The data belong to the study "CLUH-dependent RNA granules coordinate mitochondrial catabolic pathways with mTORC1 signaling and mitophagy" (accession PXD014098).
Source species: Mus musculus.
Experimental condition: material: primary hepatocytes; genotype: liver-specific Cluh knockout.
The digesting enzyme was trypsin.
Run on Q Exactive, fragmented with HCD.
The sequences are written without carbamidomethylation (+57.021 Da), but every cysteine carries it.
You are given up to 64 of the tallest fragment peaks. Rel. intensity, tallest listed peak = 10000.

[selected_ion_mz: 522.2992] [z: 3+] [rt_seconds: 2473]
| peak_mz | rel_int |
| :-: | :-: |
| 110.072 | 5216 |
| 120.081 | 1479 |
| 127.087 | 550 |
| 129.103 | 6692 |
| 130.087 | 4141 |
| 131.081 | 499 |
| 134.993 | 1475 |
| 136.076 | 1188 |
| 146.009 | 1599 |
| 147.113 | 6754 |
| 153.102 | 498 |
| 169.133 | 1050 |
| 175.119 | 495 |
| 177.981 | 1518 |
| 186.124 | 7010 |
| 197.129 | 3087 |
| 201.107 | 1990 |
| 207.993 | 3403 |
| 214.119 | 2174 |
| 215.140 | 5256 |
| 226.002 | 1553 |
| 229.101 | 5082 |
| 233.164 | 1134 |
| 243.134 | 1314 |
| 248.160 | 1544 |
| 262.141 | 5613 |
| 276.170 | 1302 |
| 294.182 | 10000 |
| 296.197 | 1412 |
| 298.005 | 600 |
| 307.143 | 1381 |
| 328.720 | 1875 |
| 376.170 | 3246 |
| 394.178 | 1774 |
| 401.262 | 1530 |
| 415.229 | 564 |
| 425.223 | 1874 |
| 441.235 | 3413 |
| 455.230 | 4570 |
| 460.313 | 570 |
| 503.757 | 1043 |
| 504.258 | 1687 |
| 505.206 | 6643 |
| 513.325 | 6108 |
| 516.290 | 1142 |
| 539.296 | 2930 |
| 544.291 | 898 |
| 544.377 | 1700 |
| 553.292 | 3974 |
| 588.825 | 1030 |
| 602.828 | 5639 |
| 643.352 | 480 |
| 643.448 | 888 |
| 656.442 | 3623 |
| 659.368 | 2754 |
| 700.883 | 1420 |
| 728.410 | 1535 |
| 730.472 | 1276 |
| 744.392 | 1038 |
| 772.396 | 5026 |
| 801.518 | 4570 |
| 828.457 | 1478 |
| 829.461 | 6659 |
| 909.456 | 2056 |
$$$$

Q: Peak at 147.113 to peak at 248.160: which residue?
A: The difference is 101.047, which corresponds to threonine (T), residue mass 101.048.

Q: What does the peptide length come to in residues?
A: 14 residues long.

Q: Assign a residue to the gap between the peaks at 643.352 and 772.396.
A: The distance between the peaks is 129.044, which fits the residue mass of glutamate (E), 129.043.

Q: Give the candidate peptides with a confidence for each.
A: ATRVSQEHPVVLTK
Estimated probability: 0.99
Alternatives: -

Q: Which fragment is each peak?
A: 110.072 -> immonium H, 129.103 -> y1-H2O, 130.087 -> y1-NH3, 147.113 -> y1, 248.160 -> y2, 296.197 -> int PVV, 328.720 -> y6++, 455.230 -> b8++, 460.313 -> y4, 503.757 -> b9++, 516.290 -> precursor-H2O+++, 544.291 -> b10-H2O++, 553.292 -> b10++, 602.828 -> b11++, 643.352 -> b6, 656.442 -> y6, 659.368 -> b12++, 700.883 -> b13-H2O++, 772.396 -> b7, 909.456 -> b8

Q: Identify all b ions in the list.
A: b6, b7, b8, b9, b10, b11 and b12.